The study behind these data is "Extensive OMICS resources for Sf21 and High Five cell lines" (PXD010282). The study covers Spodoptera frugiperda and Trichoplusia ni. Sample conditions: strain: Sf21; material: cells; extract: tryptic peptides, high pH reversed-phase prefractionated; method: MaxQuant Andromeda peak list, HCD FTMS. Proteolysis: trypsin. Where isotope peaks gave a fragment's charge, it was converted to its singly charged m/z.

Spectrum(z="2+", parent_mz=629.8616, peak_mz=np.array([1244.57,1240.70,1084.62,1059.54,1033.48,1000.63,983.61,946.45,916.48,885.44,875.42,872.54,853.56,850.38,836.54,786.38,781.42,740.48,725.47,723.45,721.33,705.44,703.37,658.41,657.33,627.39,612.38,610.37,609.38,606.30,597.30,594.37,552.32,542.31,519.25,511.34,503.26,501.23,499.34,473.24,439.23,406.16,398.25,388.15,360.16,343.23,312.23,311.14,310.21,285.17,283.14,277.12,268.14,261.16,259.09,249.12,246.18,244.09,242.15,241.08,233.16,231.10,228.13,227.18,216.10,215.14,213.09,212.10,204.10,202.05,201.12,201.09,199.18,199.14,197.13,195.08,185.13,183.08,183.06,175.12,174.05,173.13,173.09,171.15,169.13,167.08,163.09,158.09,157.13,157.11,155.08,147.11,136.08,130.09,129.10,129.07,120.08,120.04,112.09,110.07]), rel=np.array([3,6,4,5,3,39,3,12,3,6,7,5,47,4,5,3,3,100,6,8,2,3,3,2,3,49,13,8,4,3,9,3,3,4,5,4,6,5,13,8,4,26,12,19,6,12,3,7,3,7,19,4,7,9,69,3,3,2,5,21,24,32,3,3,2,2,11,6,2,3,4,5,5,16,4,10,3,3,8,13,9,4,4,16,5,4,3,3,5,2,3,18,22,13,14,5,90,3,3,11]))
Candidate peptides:
#1 EEFIIQRPVK - 0.99
Molecular formula: C58H95N15O16
Calculated mass: 1257.7081 Da
Precursor error: +0.4 ppm
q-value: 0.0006
Assigned peaks: 112.09 (imm(R-NH3)), 120.08 (imm(F)), 129.10 (y1-H2O+), 130.09 (y1-NH3+), 147.11 (y1+), 169.13 (PV-CO internal), 197.13 (PV internal), 199.18 (II-CO internal), 227.18 (II internal), 231.10 (a2+), 233.16 (FI-CO internal), 241.08 (b2-H2O+), 242.15 (IQ internal), 246.18 (y2+), 249.12 (EF-CO internal), 259.09 (b2+), 261.16 (FI internal), 277.12 (EF internal), 285.17 (QR internal), 343.23 (y3+), 388.15 (b3-H2O+), 398.25 (IQR internal), 406.16 (b3+), 501.23 (b4-H2O+), 511.34 (IIQR internal), 519.25 (b4+), 610.37 (y5-NH3+), 627.39 (y5+), 723.45 (y6-NH3+), 740.48 (y6+), 836.54 (y7-NH3+), 853.56 (y7+), 916.48 (b7+), 983.61 (y8-NH3+), 1000.63 (y8+)